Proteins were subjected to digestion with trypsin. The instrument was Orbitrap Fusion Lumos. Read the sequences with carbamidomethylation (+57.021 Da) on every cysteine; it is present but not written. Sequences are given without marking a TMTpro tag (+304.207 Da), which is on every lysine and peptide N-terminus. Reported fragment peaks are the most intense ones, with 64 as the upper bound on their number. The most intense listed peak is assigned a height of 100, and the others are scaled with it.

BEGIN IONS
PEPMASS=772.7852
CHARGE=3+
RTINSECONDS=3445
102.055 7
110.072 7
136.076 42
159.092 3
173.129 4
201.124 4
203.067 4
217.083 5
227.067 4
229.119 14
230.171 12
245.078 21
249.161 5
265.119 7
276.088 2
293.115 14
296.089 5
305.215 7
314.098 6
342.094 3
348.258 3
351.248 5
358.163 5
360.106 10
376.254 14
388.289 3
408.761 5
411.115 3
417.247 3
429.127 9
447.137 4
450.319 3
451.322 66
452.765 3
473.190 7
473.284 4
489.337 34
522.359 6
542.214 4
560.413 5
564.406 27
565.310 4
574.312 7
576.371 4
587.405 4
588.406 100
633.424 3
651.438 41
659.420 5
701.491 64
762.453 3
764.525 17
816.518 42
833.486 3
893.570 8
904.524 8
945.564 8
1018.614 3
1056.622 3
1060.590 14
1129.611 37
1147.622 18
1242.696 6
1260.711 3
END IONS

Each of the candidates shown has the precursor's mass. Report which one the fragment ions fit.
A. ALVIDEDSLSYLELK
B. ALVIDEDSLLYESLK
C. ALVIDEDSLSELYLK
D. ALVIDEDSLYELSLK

Option D: ALVIDEDSLYELSLK. Matched b and y ions per candidate: 12 for A, 13 for B, 12 for C and 15 for D.

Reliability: 99%
Fragment matches: y1 at 451.322, y2 at 564.406, y3 at 651.438, y4 at 764.525, y5 at 893.570, y6 at 1056.622, b1 at 376.254, b2 at 489.337, b3 at 588.406, b4 at 701.491, b5 at 816.518, b6 at 945.564, b7 at 1060.590, b8 at 1147.622, b9 at 1260.711, y3-H2O at 633.424, b8-H2O at 1129.611, b9-H2O at 1242.696, a1 at 348.258, a3 at 560.413, SL-CO internal at 173.129, SL internal at 201.124, DS internal at 203.067, DE-CO internal at 217.083, DE-H2O internal at 227.067, ID internal at 229.119, DE internal at 245.078, YE-CO internal at 265.119, YE internal at 293.115, DED-H2O internal at 342.094, IDE internal at 358.163, DED internal at 360.106, DEDS internal at 447.137, IDED internal at 473.190, E immonium at 102.055, Y immonium at 136.076, intact tag at 305.215
Probable second peptide in the scan: GLTWAALLGVEGAIHAK, 3+, precursor 772.47. Ions: y2 at 522.359, b3 at 576.371, y3 at 659.420, b4 at 762.453, b5 at 833.486, b6 at 904.524